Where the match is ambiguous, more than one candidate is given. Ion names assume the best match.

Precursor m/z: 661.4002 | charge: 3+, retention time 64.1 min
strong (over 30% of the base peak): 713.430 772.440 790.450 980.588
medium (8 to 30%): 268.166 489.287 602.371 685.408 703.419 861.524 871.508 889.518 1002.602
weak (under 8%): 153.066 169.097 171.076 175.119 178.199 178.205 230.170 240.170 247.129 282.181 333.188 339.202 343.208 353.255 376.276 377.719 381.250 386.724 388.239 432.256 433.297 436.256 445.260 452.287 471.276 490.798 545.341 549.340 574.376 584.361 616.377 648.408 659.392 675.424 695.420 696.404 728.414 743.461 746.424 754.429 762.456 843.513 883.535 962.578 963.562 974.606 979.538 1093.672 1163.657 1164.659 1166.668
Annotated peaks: 175.119 (y1), 333.188 (y3), 432.256 (y4), 545.341 (y5), 616.377 (y6), 713.430 (y7), 883.535 (y8), 980.588 (y9), 490.798 (y9++), 1093.672 (y10), 388.239 (b2), 489.287 (b3), 602.371 (b4), 703.419 (b5), 790.450 (b6), 889.518 (b7), 1002.602 (b8), 695.420 (y7-H2O), 696.404 (y7-NH3), 962.578 (y9-H2O), 963.562 (y9-NH3), 471.276 (b3-H2O), 584.361 (b4-H2O), 685.408 (b5-H2O), 772.440 (b6-H2O), 871.508 (b7-H2O), 574.376 (a4), 675.424 (a5), 762.456 (a6), 861.524 (a7), 974.606 (a8), 169.097 (internal PA), 240.170 (internal PK(+42.01)-CO), 268.166 (internal PK(+42.01)), 282.181 (internal PAL), 339.202 (internal K(+42.01)PA), 381.250 (internal LPK(+42.01)), 436.256 (internal PK(+42.01)PA), 452.287 (internal K(+42.01)PAL), 549.340 (internal PK(+42.01)PAL), 648.408 (internal PK(+42.01)PALV), 230.170 (intact tag)
Interpretation: (+229.16)-GTTITSVLPK(+42.01)PALVASR
Certainty: 90%
Other contenders: none close
Elemental formula: C86[13C]4H157N22[15N]O26
Calculated mass: 1981.1775 Da
Explained intensity: 89%
Bond coverage: 14 of 16
Protein match: Carbamoyl-phosphate synthase [ammonia], mitochondrial (Cps1, Q8C196)
Position in protein: 403-419
Species: Mus musculus
Observed mass: 1981.179 Da
Residues the ladder does not order: G1-T2, A15-S16

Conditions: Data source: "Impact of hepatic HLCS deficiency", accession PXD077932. The material is from Mus musculus. Sample conditions: run type: fraction series; material: liver; genotype: Hlcs floxed; time: 24 h fasted; tmt mix: eGFP-injected control and iCre-injected Hlcs liver knockout; fraction: 10. The digest was prepared with trypsin. The measurements used Orbitrap Fusion Lumos as the mass spectrometer and HCD for fragmentation.